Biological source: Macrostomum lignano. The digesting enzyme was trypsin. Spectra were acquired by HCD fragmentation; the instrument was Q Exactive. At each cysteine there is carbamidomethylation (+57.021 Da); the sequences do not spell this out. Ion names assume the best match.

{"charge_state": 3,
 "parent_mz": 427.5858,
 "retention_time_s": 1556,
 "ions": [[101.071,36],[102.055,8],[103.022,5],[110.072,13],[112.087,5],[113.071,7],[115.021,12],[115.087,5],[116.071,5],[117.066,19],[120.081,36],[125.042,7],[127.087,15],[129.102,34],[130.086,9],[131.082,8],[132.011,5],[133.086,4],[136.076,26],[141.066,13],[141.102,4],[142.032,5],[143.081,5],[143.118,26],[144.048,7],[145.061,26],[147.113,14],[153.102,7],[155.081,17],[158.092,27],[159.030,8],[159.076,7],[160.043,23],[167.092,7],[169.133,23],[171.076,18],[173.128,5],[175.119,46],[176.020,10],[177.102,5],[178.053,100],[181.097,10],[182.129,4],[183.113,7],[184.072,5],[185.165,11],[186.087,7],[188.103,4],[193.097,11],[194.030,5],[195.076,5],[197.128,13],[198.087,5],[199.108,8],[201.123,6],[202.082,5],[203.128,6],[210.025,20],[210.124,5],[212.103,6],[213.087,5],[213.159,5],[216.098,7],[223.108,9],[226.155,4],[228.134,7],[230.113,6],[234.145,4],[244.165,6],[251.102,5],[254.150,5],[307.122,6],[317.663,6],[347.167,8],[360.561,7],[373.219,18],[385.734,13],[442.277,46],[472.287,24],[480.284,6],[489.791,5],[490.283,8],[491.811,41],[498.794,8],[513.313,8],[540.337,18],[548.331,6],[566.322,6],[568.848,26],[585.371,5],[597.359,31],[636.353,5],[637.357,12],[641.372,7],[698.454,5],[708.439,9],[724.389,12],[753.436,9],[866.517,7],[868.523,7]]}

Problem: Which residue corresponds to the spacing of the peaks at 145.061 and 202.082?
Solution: The peaks are 57.021 apart, matching glycine (G) with residue mass 57.021.

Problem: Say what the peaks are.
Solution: 101.071 [immonium Q] | 112.087 [immonium R-NH3] | 117.066 [a2] | 145.061 [b2] | 158.092 [y1-NH3] | 175.119 [y1] | 184.072 [b3-H2O] | 202.082 [b3] | 212.103 [internal-GGP] | 254.150 [internal-GPV] | 360.561 [y9+++] | 385.734 [y6++] | 442.277 [y7++] | 489.791 [b10++] | 491.811 [y8++] | 513.313 [y4] | 540.337 [y9++] | 568.848 [y10++] | 597.359 [y11++] | 753.436 [y6-NH3] | 866.517 [y7-NH3]

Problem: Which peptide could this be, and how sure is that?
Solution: SGGPVLTRPLQR
Match confidence: 99%
Could also be: -